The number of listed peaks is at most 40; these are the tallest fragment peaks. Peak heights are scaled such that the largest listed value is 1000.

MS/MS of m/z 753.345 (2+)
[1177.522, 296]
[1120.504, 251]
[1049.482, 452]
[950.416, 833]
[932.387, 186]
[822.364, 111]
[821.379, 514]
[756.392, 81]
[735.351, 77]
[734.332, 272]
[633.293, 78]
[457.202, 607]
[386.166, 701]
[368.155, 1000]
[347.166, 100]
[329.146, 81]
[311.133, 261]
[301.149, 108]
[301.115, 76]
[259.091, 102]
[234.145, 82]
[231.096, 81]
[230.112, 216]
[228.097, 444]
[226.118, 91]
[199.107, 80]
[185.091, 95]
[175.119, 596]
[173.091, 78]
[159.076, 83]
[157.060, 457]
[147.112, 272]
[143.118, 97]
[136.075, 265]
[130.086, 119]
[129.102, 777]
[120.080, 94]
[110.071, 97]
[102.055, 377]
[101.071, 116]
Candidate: [Acetyl]-NATGAVESTSQAGDR
Probability: 99%
Mods: acetylation on the N-terminus | Calculated mass: 1504.6754 Da | Intensity explained: 71% | Cleavages seen: 11 of 14 | From protein: Protein kinase C and casein kinase substrate in neurons protein 1 (PACSIN1, Q9BY11) | Taxon: Homo sapiens | Observed mass: 1504.675 Da
Annotated peaks:
| m/z | ion |
|---|---|
| 175.119 | y1 +R |
| 347.166 | y3 +GD |
| 633.293 | y6 +SQA |
| 734.332 | y7 +T |
| 821.379 | y8 +S |
| 950.416 | y9 +E |
| 1049.482 | y10 +V |
| 1120.504 | y11 +A |
| 157.060 | b1 +[Acetyl]-N |
| 228.097 | b2 +A |
| 329.146 | b3 +T |
| 386.166 | b4 +G |
| 457.202 | b5 +A |
| 311.133 | b3-H2O |
| 368.155 | b4-H2O |
| 301.149 | a3 |
| 159.076 | internal TG |
| 173.091 | internal AT |
| 230.112 | internal ATG |
| 101.071 | immonium Q |
| 102.055 | immonium E |

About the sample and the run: In terms of species, the sample is from Homo sapiens. Which fragmentation method? HCD.